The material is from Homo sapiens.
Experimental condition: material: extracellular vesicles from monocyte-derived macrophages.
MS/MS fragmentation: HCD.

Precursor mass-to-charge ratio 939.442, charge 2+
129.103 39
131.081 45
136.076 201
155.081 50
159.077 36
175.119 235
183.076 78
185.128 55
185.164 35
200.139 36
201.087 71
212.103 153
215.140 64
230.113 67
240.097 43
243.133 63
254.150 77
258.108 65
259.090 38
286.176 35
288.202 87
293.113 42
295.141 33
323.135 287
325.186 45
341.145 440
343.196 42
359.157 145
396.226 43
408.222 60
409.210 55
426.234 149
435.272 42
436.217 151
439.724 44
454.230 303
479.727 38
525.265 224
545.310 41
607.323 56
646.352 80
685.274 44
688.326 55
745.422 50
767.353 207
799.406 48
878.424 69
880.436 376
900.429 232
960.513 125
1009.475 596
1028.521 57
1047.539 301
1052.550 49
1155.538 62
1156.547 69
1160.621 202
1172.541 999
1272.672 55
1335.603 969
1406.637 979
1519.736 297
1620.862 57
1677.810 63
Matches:
1. EAGTLAYYEIC(+57.02)DFLRG - 99%
Formula: C84H124N20O27S
Protein: Chitinase-3-like protein 1 (CHI3L1, P36222)
Protein's organism: Homo sapiens
What each peak is:
ion	m/z
y9	1172.541
y11	1406.637
y10	1335.603
y8	1009.475
b4-H2O	341.145
y7	880.436
b5-H2O	454.230
y12	1519.736
b6-H2O	525.265
y6	767.353
imm Y	136.076
b4	359.157
b2-H2O	183.076
b2	201.087
a3	230.113
b3	258.108
TL internal	215.140
y14	1677.810
EI internal	243.133
y5	607.323
b7-H2O	688.326
LA internal	185.128
GT-CO internal	131.081
b3-H2O	240.097
AGTL internal	343.196
YE internal	293.113
GT internal	159.077
TLA internal	286.176